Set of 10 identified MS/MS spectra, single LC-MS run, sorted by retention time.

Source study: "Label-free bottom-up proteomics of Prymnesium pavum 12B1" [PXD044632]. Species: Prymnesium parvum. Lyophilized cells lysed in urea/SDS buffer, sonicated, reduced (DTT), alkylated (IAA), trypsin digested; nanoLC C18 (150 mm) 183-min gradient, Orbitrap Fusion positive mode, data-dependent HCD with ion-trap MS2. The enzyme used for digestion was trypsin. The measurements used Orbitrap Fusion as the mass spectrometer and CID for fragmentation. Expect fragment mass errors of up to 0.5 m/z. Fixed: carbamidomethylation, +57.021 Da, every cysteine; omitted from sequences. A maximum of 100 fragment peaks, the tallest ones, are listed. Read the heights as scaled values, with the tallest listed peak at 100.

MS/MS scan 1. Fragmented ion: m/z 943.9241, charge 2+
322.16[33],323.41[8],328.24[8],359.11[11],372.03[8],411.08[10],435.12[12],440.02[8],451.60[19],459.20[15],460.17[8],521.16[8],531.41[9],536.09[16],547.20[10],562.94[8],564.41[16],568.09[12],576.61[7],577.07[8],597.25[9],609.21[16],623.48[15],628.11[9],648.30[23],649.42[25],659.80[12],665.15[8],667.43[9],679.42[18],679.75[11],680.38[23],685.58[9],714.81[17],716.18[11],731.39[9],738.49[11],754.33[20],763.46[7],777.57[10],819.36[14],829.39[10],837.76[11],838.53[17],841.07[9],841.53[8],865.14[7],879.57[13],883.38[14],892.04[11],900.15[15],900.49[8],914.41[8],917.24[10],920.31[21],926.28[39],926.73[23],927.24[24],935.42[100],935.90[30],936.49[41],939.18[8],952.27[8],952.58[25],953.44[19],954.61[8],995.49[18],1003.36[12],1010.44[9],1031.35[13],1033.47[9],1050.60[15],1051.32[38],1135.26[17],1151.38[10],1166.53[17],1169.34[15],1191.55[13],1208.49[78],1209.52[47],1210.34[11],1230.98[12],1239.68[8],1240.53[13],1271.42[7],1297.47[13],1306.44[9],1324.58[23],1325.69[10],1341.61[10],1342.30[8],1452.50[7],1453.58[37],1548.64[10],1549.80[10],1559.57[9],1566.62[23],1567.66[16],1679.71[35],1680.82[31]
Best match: AHLLEDGTDGTETSNNGR
Conf.: confident
Molecular formula: C74H119N25O33; Intensity explained: 30%; Cleavages seen: 8 of 17
Ion assignments: 322.16 b3 | 328.24 y3-H2O | 547.20 y5 | 564.41 b5 | 576.61 y11^2 | 648.30 y6 | 679.42 b6 | 819.36 b8-H2O | 935.42 y9 | 935.90 parent-NH3^2 | 952.58 b9 | 953.44 b9+i | 1033.47 y10-NH3 | 1151.38 y11 | 1208.49 y12 | 1209.52 y12+i | 1239.68 b12 | 1452.50 y14 | 1548.64 y15-NH3 | 1549.80 y15-NH3+i

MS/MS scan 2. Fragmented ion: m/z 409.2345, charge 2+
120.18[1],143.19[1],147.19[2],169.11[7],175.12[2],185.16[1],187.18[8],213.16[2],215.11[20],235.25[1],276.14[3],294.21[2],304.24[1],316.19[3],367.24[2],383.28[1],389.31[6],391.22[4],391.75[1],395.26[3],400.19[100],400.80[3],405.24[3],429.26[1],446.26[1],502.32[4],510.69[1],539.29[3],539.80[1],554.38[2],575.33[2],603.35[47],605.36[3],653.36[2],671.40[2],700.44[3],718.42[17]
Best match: VDTLIEK
Conf.: confident
Molecular formula: C36H64N8O13; Intensity explained: 80%; Cleavages seen: 6 of 6
Ion assignments: 187.18 a2 | 215.11 b2 | 276.14 y2 | 316.19 b3 | 389.31 y3 | 400.19 parent-H2O^2 | 429.26 b4 | 502.32 y4 | 603.35 y5 | 671.40 b6 | 700.44 y6-H2O | 718.42 y6

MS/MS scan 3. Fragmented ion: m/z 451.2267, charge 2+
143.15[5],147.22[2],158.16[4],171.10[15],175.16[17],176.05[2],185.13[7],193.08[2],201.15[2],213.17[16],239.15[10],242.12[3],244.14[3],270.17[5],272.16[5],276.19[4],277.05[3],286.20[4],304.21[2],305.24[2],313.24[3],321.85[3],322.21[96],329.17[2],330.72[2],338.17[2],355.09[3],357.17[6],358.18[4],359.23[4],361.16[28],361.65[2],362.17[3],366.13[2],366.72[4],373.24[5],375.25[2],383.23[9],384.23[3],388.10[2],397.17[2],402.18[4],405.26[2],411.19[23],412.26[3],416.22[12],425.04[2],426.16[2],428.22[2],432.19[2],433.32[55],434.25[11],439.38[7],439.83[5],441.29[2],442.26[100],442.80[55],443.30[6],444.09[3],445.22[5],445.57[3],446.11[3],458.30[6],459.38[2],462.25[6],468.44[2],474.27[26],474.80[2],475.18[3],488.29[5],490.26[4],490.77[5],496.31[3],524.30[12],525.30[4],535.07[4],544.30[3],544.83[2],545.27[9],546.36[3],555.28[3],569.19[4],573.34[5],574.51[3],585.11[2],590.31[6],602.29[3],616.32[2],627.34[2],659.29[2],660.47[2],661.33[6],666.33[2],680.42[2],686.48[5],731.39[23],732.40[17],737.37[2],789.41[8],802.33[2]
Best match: VADASWPR
Conf.: confident
Molecular formula: C40H60N12O12; Intensity explained: 26%; Cleavages seen: 7 of 7
Ion assignments: 143.15 a2 | 171.10 b2 | 175.16 y1 | 272.16 y2 | 286.20 b3 | 357.17 b4 | 416.22 a5 | 426.16 b5-H2O | 442.26 parent-H2O^2 | 458.30 y3 | 459.38 y3+i | 545.27 y4 | 546.36 y4+i | 731.39 y6 | 802.33 y7

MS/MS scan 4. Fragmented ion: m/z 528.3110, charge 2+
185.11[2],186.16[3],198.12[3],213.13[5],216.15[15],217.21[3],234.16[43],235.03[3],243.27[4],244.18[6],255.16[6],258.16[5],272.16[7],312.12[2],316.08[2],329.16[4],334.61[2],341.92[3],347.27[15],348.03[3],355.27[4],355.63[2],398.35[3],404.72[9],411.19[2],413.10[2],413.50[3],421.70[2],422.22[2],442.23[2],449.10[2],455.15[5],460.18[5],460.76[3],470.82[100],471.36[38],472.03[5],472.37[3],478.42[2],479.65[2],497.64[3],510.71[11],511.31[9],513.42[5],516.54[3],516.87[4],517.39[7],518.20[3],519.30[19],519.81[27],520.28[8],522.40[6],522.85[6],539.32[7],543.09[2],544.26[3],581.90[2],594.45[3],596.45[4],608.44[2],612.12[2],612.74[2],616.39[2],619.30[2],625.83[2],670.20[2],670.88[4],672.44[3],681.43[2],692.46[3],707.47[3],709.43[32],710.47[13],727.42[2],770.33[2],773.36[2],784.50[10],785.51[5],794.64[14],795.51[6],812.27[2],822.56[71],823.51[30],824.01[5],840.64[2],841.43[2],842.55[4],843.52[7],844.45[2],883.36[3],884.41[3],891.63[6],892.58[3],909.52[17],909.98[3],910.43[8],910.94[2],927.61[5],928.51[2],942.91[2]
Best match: DRGPLGLISK
Conf.: confident
Molecular formula: C46H82N14O14; Intensity explained: 55%; Cleavages seen: 7 of 9
Ion assignments: 216.15 y2-H2O | 234.16 y2 | 244.18 a2 | 255.16 b2-NH3 | 272.16 b2 | 312.12 b3-NH3 | 329.16 b3 | 347.27 y3 | 470.82 y9^2 | 511.31 a5 | 517.39 y5 | 518.20 y5+i | 519.30 parent-H2O^2 | 539.32 b5 | 692.46 b7-NH3 | 709.43 b7 | 727.42 y7 | 784.50 y8 | 785.51 y8+i | 822.56 b8 | 823.51 b8+i | 891.63 b9-H2O | 909.52 b9

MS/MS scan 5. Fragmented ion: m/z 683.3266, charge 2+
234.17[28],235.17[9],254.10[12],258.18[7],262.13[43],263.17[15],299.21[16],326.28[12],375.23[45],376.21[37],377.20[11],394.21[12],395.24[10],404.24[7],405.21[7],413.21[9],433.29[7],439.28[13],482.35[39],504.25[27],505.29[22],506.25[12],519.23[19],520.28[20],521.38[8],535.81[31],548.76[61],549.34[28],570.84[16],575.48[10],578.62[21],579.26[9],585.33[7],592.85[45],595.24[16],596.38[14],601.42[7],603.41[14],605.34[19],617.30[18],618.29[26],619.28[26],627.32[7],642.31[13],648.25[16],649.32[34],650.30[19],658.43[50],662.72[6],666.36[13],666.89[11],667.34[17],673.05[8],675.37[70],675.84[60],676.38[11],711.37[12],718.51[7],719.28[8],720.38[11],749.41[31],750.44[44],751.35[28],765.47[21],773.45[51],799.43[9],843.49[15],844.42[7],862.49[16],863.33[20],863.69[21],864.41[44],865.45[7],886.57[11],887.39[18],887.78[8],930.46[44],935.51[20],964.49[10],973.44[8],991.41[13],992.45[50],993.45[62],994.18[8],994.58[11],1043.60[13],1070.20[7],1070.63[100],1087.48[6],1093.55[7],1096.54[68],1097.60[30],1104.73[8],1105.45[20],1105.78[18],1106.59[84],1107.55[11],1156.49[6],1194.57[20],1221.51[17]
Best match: NFLELTEDEQK
Conf.: probable
Molecular formula: C59H92N14O23; Intensity explained: 14%; Cleavages seen: 7 of 10
Ion assignments: 234.17 a2 | 258.18 y2-NH3 | 262.13 b2 | 375.23 b3 | 404.24 y3 | 504.25 b4 | 519.23 y4 | 617.30 b5 | 648.25 y5 | 718.51 b6 | 749.41 y6 | 862.49 y7 | 973.44 y8-H2O | 991.41 y8 | 1087.48 y9-NH3 | 1104.73 y9

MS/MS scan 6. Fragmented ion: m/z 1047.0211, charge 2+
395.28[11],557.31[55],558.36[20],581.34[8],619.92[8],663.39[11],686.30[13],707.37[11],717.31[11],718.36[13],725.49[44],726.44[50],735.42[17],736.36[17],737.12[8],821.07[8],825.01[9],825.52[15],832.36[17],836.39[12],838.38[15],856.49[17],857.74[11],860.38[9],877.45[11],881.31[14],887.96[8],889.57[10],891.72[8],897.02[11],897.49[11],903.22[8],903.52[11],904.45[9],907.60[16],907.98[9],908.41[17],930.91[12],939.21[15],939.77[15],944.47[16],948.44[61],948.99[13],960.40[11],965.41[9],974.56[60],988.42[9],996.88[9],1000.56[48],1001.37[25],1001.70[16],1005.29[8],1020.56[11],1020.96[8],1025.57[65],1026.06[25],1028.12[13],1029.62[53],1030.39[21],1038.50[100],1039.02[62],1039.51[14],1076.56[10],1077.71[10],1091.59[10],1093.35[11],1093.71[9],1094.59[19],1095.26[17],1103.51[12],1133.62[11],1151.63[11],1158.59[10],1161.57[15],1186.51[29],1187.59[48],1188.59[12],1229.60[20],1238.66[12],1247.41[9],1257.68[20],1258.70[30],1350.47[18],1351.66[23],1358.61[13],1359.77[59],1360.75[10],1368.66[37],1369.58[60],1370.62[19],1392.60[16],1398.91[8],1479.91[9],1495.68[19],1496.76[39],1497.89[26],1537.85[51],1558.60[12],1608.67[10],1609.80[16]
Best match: TPGTQLHTAWGSMPAPEIAK
Conf.: confident
Molecular formula: C93H145N25O28S; Intensity explained: 31%; Cleavages seen: 9 of 19
Ion assignments: 557.31 y5 | 558.36 y5+i | 581.34 b6-NH3 | 707.37 a7 | 717.31 b7-H2O | 718.36 b7-NH3 | 725.49 y7 | 735.42 b7 | 836.39 b8 | 856.49 y8 | 889.57 b9-H2O | 907.60 b9 | 948.44 y18^2 | 1000.56 y10 | 1001.37 y10+i | 1038.50 parent-H2O^2 | 1076.56 b10-NH3 | 1093.71 b10 | 1186.51 y11 | 1257.68 y12 | 1351.66 b13-NH3 | 1358.61 y13 | 1368.66 b13 | 1495.68 y14

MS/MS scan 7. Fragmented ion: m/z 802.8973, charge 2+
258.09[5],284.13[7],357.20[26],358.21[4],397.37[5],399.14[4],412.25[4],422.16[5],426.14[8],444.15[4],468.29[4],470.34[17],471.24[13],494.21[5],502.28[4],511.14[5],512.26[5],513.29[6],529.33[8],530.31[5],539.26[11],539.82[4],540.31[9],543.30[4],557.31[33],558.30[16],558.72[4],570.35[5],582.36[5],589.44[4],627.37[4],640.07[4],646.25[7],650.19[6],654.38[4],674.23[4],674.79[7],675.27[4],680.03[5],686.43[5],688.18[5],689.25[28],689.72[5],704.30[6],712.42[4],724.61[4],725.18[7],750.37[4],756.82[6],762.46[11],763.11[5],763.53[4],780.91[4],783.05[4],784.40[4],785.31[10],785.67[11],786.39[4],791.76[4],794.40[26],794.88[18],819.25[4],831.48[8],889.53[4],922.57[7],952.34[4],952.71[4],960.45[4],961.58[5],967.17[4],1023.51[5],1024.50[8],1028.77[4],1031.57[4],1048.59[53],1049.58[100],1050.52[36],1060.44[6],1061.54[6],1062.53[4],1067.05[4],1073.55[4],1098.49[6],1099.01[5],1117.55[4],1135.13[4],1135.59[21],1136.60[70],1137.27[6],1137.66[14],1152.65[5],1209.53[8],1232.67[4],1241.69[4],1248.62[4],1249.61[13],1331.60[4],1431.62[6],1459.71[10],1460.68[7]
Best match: VEQISPFPSDMVQK
Conf.: probable
Molecular formula: C71H113N17O23S; Intensity explained: 27%; Cleavages seen: 4 of 13
Ion assignments: 357.20 b3 | 358.21 b3+i | 470.34 b4 | 529.33 a5 | 539.26 b5-H2O | 557.31 b5 | 558.30 b5+i | 654.38 b6 | 689.25 y12^2 or y6-H2O | 784.40 b7-NH3 | 794.88 parent-NH3^2 | 1031.57 y9-NH3 | 1048.59 y9 | 1117.55 y10-H2O | 1135.59 y10 | 1248.62 y11

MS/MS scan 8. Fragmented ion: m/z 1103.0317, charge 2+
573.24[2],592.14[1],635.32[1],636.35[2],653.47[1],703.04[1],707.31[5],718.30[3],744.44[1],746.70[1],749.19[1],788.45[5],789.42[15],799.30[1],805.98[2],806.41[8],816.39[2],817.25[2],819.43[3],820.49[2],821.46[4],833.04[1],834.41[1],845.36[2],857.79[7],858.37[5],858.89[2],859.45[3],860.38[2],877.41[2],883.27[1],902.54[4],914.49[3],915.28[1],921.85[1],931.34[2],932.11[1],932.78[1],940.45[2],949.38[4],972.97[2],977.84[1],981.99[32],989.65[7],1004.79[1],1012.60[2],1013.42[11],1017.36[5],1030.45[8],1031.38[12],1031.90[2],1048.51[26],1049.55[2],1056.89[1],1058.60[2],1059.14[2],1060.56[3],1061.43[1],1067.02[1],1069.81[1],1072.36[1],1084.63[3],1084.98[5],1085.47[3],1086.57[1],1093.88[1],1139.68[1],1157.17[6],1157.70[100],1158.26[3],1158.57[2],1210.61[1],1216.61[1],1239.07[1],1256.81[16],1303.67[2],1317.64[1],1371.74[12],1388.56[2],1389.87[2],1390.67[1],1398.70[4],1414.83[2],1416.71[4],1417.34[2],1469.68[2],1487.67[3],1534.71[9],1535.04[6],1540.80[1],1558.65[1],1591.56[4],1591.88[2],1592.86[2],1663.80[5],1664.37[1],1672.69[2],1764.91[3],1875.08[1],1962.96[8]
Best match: NGAPTTEYDVPASIAANSDIAK
Conf.: confident
Molecular formula: C94H149N25O36; Intensity explained: 64%; Cleavages seen: 12 of 21
Ion assignments: 718.30 y7 | 789.42 y8 | 806.41 a8 | 902.54 y9 | 949.38 b9 | 972.97 y19-H2O^2 | 981.99 y19^2 | 989.65 y10 | 1030.45 b10-H2O | 1031.38 b10-NH3 | 1048.51 b10 | 1049.55 b10+i | 1060.56 y11 | 1061.43 y11+i | 1157.70 y12 | 1256.81 y13 | 1371.74 y14 | 1398.70 b14-H2O | 1416.71 b14 | 1469.68 b15-H2O | 1487.67 b15 | 1534.71 y15 | 1663.80 y16 | 1764.91 y17 | 1962.96 y19

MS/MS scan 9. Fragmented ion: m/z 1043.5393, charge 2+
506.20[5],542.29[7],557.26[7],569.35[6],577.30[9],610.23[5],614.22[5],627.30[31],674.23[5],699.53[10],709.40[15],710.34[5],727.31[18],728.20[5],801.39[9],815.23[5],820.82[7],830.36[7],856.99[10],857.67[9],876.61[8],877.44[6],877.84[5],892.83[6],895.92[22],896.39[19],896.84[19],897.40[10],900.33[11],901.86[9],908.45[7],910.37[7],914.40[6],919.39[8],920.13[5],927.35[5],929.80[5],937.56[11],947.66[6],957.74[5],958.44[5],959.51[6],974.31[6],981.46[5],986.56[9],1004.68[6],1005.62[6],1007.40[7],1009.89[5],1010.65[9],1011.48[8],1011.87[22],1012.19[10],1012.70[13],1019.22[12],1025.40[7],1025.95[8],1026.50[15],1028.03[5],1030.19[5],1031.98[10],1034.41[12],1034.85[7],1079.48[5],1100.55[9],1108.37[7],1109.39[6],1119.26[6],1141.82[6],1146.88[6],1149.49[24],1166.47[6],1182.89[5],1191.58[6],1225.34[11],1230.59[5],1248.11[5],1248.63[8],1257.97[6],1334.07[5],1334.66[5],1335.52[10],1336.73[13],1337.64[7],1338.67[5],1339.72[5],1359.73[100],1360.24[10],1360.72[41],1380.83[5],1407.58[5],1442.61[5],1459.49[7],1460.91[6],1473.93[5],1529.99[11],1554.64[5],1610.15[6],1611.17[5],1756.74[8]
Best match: AVLASDGLPIYETEPLGGQR
Conf.: probable
Molecular formula: C92H148N24O31; Intensity explained: 32%; Cleavages seen: 7 of 19
Ion assignments: 557.26 b6 | 610.23 y6-NH3 | 614.22 b7 | 627.30 y6 | 699.53 a8 | 709.40 b8-H2O | 710.34 b8-H2O+i | 727.31 b8 | 728.20 b8+i | 857.67 y16-H2O^2 or y8 | 901.86 y17^2 | 919.39 b10-H2O | 937.56 b10 | 986.56 y9 | 1034.41 parent-H2O^2 | 1100.55 b11 | 1149.49 y10 | 1359.73 y12 | 1529.99 y14

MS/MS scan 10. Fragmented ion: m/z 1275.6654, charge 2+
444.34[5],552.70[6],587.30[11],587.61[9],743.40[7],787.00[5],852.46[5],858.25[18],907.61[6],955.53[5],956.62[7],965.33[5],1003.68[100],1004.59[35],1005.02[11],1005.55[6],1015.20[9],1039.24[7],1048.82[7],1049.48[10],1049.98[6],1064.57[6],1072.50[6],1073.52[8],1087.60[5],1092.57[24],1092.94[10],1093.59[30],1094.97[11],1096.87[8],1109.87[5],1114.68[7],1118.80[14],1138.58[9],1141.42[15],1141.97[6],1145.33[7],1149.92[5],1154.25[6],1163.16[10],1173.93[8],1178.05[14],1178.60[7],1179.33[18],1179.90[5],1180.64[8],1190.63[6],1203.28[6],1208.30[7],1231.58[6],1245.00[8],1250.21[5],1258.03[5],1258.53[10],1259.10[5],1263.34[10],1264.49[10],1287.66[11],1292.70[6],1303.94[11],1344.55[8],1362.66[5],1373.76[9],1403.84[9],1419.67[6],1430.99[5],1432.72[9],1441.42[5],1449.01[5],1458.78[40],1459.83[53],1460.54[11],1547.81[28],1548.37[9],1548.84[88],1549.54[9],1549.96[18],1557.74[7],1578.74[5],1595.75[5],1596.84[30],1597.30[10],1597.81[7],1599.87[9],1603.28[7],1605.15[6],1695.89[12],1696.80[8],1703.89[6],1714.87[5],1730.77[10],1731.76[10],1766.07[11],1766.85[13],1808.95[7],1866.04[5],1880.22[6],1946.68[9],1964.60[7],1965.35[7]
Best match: GFGVPTLIAVHPENDPYGVGLAQAK
Conf.: probable
Molecular formula: C117H180N30O34; Intensity explained: 26%; Cleavages seen: 8 of 24
Ion assignments: 587.30 y6 | 743.40 y8 | 955.53 b10 | 1003.68 y10 | 1004.59 y10+i | 1064.57 a11 | 1092.57 b11 | 1118.80 y11 | 1145.33 y22^2 | 1432.72 b14 | 1458.78 y14 | 1547.81 b15 | 1578.74 y15-NH3 | 1595.75 y15 | 1766.07 y17